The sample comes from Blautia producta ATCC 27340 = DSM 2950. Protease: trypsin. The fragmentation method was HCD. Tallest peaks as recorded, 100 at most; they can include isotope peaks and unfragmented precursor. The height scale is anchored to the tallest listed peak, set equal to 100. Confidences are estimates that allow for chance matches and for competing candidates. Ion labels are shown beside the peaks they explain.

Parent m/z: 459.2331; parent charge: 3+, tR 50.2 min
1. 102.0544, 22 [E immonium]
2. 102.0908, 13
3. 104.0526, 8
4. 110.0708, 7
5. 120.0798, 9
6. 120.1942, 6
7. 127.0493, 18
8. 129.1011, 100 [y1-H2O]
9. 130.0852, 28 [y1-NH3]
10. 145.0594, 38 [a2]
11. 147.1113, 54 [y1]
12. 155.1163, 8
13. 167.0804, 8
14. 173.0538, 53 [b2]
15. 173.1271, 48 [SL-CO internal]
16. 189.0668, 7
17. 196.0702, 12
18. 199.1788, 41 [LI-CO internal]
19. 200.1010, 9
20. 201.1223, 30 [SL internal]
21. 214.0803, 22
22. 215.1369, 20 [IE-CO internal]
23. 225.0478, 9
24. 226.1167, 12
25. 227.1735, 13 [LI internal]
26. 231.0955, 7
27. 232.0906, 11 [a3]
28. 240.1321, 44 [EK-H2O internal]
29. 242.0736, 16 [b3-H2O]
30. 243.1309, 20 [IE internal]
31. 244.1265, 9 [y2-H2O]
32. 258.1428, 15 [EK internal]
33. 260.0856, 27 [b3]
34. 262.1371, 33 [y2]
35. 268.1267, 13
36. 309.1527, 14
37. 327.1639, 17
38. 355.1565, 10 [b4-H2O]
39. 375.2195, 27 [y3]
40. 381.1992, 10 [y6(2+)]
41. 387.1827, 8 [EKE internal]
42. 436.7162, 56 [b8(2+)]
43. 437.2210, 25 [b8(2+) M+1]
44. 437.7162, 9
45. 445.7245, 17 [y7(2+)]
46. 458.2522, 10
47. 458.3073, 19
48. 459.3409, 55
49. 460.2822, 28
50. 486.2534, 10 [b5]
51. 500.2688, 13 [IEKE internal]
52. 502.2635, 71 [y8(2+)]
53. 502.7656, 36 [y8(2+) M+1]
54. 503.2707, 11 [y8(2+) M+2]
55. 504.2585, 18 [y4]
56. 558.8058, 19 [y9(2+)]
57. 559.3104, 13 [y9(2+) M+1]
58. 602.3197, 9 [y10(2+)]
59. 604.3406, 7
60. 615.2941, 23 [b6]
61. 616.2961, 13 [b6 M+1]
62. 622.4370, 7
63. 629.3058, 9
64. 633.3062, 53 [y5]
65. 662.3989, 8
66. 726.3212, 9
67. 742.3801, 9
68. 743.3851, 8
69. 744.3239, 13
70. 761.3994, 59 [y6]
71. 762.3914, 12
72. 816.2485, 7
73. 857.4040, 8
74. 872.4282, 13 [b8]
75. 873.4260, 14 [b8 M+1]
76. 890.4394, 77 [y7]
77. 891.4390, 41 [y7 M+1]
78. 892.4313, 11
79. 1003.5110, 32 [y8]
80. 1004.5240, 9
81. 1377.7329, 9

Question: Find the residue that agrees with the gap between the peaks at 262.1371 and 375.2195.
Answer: Gap of 113.0824 observed, consistent with residue mass 113.0841 for leucine or isoleucine (L/I).

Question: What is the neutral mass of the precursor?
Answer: First m/z − 1.00728, then × 3: 1374.677 Da.

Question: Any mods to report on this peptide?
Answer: No, none.

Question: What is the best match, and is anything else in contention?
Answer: DGSLIEKEELDK
Match confidence: high
Other contenders: nothing close